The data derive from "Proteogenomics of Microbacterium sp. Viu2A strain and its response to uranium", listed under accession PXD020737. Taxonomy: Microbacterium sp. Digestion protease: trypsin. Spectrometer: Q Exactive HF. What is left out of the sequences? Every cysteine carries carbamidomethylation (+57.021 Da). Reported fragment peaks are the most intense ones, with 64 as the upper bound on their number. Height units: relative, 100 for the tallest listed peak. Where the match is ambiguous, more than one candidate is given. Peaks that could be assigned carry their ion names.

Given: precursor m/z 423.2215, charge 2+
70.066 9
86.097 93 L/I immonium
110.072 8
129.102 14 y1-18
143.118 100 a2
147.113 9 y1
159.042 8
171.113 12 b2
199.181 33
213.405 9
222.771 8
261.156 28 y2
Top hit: GIEDAVNK
Posterior probability: 90%
PTMs: none; Molecular formula: C35H60N10O14; Monoisotopic mass: 844.4290 Da; Precursor error: -0.7 ppm; Explained intensity: 77%; Bonds covered: 3 of 7; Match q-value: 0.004; Measured neutral mass: 844.428 Da; Order taken from the database: G1-I2, E3-V6